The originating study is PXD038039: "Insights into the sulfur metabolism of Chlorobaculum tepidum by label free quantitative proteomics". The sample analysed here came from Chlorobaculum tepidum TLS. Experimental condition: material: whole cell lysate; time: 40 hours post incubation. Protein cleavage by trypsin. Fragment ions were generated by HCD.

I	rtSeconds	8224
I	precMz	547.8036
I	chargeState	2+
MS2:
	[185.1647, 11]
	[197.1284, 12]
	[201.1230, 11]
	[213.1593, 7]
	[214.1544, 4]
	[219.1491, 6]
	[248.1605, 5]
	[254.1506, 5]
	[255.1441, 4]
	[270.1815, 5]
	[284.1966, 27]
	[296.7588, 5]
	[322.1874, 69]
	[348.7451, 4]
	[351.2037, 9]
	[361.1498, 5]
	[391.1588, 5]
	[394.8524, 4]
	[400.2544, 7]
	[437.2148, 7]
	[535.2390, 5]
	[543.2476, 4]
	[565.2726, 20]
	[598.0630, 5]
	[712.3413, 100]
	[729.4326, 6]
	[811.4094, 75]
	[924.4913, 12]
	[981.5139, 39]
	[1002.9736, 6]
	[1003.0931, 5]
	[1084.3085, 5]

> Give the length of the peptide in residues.
9 residues long.

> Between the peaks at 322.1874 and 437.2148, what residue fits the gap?
The gap amounts to 115.0274; the matching residue is aspartate (D) at residue mass 115.0269.

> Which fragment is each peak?
322.1874: y2 +FR
437.2148: y3 +D
565.2726: y4 +Q
712.3413: y5 +F
811.4094: y6 +V
924.4913: y7 +I
981.5139: y8 +G
284.1966: b3 +LGI
185.1647: int(IV-CO)
213.1593: int(IV)
270.1815: int(GIV)
391.1588: int(FQD)

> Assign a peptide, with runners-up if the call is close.
1) LGIVFQDFR - 0.99